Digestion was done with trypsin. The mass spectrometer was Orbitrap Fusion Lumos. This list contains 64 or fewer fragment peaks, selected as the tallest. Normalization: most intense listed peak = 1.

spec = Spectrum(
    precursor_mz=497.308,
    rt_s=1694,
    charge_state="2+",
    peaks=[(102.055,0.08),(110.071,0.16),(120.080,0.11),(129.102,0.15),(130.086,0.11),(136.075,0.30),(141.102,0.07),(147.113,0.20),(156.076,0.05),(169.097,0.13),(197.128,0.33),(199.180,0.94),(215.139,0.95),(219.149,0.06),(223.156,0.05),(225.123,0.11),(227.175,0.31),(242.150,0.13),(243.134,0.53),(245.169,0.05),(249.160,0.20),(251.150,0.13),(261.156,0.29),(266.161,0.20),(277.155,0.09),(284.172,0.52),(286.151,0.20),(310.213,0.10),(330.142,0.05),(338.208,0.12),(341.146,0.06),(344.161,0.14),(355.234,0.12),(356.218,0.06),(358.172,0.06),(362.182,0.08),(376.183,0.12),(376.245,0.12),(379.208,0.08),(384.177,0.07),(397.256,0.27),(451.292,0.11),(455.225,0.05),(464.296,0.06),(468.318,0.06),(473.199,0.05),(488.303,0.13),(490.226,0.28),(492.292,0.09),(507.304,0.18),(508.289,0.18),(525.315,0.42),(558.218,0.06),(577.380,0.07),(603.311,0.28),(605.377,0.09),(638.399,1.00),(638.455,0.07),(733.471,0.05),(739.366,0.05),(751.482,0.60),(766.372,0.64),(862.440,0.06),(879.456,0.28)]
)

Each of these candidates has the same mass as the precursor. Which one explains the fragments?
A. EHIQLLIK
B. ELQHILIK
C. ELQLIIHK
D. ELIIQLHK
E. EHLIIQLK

Selected: D, ELIIQLHK.

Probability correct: 0.99
Identified fragments: y5 638.399, a2 215.139, y6 751.482, b2 243.134, y2 284.172, y4 525.315, y3 397.256, y1 147.113, y2-18 266.161, y4-18 507.304, y4-17 508.289, imm(H) 110.071, y1-18 129.102, int(IQ) 242.150, int(LH) 251.150, p-18^2 488.303, int(IIQ) 355.234, b3-18 338.208, y6^2 376.245, b2-18 225.123, b4-18 451.292, y1-17 130.086, int(IQLH) 492.292, a1 102.055, int(QLH) 379.208, b3 356.218, int(LIIQ) 468.318, int(LH-28) 223.156
Likely interfering peptide: ILYLNDNK, charge 2, m/z 496.77; its peaks: b2 227.175, y2 261.156, y3 376.183, y4 490.226, y5 603.311, y6 766.372, y7 879.456